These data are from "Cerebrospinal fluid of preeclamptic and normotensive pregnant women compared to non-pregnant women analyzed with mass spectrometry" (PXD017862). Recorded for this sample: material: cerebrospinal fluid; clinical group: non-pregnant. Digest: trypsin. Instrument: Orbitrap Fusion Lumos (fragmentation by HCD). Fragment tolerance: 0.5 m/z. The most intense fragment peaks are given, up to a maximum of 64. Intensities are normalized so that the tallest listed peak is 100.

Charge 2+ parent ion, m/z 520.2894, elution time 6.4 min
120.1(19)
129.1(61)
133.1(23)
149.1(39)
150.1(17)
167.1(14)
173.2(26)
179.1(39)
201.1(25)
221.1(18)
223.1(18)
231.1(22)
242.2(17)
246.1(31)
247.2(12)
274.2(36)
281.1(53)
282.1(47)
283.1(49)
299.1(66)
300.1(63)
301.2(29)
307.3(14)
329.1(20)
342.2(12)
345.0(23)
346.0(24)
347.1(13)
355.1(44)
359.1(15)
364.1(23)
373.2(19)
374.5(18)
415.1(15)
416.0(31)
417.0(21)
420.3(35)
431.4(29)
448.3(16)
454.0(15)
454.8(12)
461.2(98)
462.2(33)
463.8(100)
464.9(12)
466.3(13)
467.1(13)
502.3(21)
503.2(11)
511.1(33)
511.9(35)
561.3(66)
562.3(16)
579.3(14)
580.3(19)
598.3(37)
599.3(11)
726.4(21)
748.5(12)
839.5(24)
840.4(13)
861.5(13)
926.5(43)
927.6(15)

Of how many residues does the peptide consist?
9 residues.

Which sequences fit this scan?
ISLKHPGKC[Carbamidomethyl] 99%

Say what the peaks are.
173.2,a2
179.1,y1
201.1,b2
231.1,y4++
307.3,y2
364.1,y3
420.3,y7++
461.2,y4
462.2,y4 isotope
463.8,y8++
511.1,parent-H2O++
561.3,b5-H2O
579.3,b5
598.3,y5
599.3,y5 isotope
726.4,y6
839.5,y7
840.4,y7 isotope
861.5,b8
926.5,y8
927.6,y8 isotope

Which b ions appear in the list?
b2, b5 and b8.

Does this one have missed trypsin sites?
Count: 2. Location: after K4 and K8.

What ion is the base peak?
At m/z 463.8 the ion is y8++, which denotes the last 8 residues (SLKHPGKC), charge 2+.

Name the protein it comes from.
Serine protease inhibitor Kazal-type 6 (SPINK6, Q6UWN8), residues 72 to 80.